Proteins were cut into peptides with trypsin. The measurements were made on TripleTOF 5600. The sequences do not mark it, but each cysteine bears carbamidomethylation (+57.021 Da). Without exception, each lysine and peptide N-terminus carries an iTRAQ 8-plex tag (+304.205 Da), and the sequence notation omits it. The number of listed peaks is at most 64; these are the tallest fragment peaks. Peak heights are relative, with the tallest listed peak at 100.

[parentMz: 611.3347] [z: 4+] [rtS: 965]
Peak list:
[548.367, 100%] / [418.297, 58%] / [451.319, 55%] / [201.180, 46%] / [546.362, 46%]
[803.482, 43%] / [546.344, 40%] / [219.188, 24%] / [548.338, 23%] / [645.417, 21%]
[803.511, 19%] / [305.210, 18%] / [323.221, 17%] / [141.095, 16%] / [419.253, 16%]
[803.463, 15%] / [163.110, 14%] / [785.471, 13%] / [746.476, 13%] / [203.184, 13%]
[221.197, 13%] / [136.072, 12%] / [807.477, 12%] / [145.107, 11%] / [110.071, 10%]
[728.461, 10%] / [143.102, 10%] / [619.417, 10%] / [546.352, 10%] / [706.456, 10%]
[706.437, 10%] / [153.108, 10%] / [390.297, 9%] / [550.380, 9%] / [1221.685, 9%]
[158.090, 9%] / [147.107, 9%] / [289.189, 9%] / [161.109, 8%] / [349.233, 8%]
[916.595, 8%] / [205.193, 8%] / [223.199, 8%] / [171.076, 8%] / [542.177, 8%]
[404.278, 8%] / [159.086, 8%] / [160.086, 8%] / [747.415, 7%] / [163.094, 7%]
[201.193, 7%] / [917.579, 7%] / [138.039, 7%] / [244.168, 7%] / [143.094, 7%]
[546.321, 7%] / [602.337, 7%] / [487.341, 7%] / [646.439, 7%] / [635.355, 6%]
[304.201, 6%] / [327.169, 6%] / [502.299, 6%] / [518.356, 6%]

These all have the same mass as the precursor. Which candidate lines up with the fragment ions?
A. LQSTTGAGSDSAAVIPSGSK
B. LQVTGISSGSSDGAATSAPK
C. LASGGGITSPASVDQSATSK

Answer: B, LQVTGISSGSSDGAATSAPK.

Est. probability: 0.99
Labelled peaks:
| m/z | ion |
|---|---|
| 305.210 | tag ion |
| 390.297 | a1 |
| 418.297 | b1 |
| 451.319 | y1 |
| 518.356 | a2 |
| 546.352 | b2 |
| 548.367 | y2 |
| 619.417 | y3 |
| 645.417 | b3 |
| 706.437 | y4 |
| 728.461 | b4-H2O |
| 746.476 | b4 |
| 785.471 | b5-H2O |
| 803.482 | b5 |
| 807.477 | y5 |
| 916.595 | b6 |